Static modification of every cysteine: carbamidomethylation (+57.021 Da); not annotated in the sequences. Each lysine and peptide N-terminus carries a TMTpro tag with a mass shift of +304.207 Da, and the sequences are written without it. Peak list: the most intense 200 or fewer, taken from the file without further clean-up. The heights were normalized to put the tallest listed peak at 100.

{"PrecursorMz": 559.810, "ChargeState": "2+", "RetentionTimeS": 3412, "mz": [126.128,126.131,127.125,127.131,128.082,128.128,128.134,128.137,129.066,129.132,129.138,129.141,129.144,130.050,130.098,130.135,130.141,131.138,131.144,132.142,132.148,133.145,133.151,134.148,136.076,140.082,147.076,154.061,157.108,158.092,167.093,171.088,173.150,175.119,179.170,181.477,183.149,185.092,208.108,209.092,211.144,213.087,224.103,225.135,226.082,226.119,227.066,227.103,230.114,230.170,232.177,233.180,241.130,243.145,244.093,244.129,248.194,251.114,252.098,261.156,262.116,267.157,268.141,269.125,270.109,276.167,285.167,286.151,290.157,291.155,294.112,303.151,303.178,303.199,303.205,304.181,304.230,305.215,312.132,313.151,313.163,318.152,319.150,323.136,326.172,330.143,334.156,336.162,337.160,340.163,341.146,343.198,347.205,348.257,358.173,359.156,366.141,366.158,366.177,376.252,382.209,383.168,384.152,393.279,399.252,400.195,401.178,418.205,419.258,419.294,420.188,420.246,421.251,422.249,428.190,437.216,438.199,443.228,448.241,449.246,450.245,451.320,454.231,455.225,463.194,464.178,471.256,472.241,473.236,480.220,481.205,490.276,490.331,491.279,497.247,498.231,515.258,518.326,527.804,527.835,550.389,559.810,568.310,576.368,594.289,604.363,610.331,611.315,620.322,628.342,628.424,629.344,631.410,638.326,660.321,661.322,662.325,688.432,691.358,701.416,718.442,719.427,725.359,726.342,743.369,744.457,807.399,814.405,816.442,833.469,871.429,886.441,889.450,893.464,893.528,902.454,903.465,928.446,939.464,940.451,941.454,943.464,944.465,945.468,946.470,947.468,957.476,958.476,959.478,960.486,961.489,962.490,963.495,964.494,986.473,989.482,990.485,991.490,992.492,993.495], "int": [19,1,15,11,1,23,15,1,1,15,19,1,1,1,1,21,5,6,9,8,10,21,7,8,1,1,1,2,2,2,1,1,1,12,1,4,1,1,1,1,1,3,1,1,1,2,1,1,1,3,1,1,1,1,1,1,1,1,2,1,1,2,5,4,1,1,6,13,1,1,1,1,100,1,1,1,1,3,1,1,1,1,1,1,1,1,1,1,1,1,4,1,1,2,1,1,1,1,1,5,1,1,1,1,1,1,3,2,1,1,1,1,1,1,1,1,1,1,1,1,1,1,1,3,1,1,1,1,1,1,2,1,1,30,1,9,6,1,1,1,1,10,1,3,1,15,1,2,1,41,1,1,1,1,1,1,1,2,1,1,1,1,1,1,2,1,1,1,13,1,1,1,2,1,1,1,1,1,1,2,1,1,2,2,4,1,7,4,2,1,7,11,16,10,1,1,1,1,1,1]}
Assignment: ADLPDQR
Assignment confidence: 99%
Modifications: only the fixed ones | Chemical formula: C41[13C]7H80N12[15N]2O16 | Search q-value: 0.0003 | Precursor neutral mass: 1117.605 Da | Stretches of unproven order: none
What each peak is: reporter = 126.128, reporter = 126.131, reporter = 127.125, reporter = 127.131, reporter = 128.128, reporter = 128.134, reporter = 128.137, reporter = 129.132, reporter = 129.138, reporter = 129.141, reporter = 129.144, reporter = 130.135, reporter = 130.141, reporter = 131.138, reporter = 131.144, reporter = 132.142, reporter = 132.148, reporter = 133.145, reporter = 133.151, reporter = 134.148, y1-H2O = 157.108, y1-NH3 = 158.092, y1 = 175.119, internal-LP-CO = 183.149, internal-PD-CO = 185.092, internal-LP = 211.144, internal-PD = 213.087, internal-DQ = 244.093, y2-H2O = 285.167, y2-NH3 = 286.151, y2 = 303.178, y2 isotope = 304.181, tag ion = 305.215, internal-DLP = 326.172, internal-PDQ = 341.146, a1 = 348.257, b1 = 376.252, y3-H2O = 400.195, y3-NH3 = 401.178, y3 = 418.205, internal-LPDQ = 454.231, b2 = 491.279, y4-H2O = 497.247, y4-NH3 = 498.231, y4 = 515.258, precursor++ = 559.810, a3 = 576.368, b3 = 604.363, y5-H2O = 610.331, y5-NH3 = 611.315, y5 = 628.342, y5 isotope = 629.344, b4 = 701.416, y6-H2O = 725.359, y6-NH3 = 726.342, y6 = 743.369, b5 = 816.442

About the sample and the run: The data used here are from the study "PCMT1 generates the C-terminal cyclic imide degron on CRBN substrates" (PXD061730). The study's record names Homo sapiens and Mus musculus. The peptides result from digestion with trypsin. The instrument in this experiment was Orbitrap Eclipse; ions were fragmented by HCD.